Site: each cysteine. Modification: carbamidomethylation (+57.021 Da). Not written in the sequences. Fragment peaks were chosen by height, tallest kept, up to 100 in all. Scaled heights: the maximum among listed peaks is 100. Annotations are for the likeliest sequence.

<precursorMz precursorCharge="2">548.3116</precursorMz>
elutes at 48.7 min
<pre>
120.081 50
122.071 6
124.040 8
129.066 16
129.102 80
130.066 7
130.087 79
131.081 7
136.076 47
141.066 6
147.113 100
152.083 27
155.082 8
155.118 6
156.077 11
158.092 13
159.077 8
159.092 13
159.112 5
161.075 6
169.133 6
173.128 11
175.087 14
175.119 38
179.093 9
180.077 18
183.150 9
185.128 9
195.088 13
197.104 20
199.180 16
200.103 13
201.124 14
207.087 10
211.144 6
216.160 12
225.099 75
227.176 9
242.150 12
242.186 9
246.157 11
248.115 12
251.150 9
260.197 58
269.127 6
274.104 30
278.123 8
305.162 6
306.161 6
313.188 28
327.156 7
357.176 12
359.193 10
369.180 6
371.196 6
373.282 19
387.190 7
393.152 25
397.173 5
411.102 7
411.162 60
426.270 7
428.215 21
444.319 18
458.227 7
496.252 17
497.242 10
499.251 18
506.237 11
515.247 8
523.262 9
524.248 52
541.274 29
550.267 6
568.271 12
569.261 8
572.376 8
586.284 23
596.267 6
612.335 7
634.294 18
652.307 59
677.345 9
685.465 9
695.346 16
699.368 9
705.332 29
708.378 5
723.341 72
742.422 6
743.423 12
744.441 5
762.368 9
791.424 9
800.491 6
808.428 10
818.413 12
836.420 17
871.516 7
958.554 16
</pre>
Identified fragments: [(129.102, "y1-H2O"), (130.087, "y1-NH3"), (131.081, "SA-CO internal"), (141.066, "SA-H2O internal"), (147.113, "y1"), (159.077, "SA internal"), (185.128, "AL internal"), (197.104, "a2"), (199.180, "LL-CO internal"), (200.103, "QA internal"), (207.087, "b2-H2O"), (225.099, "b2"), (227.176, "LL internal"), (242.150, "IQ internal"), (242.186, "y2-H2O"), (260.197, "y2"), (274.104, "SAD internal"), (278.123, "b3-H2O"), (313.188, "IQA internal"), (357.176, "DIQ internal"), (373.282, "y3"), (387.190, "SADI internal"), (393.152, "b4-H2O"), (411.162, "b4"), (426.270, "IQAL internal"), (428.215, "ADIQ internal"), (444.319, "y4"), (496.252, "a5"), (506.237, "b5-H2O"), (524.248, "b5"), (572.376, "y5"), (634.294, "b6-H2O"), (652.307, "b6"), (685.465, "y6"), (695.346, "a7"), (705.332, "b7-H2O"), (723.341, "b7"), (800.491, "y7"), (808.428, "a8"), (818.413, "b8-H2O"), (836.420, "b8"), (871.516, "y8"), (958.554, "y9")]
First choice: HSADIQALLK (0.99)
PTMs: none
Calculated monoisotopic mass: 1094.6084 Da
Error: +0.2 ppm
Matched intensity: 62%
Cleavages seen: 9 of 9
Protein match: Alkyl hydroperoxide reductase subunit F (ahpF, B4ETU4)
Location: 32-41
Organism: Proteus mirabilis
Precursor neutral mass: 1094.609 Da
Residues whose order the peaks leave open: none

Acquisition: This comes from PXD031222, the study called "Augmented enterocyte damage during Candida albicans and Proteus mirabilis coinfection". Species in the dataset: Candida albicans and Proteus mirabilis HI4320. The sample: strain: HI4320; medium: KBM cell culture medium; treatment: none (unconditioned medium); time: 5 h. Digestion was done with trypsin. Tandem mass spectra were obtained on Q Exactive HF.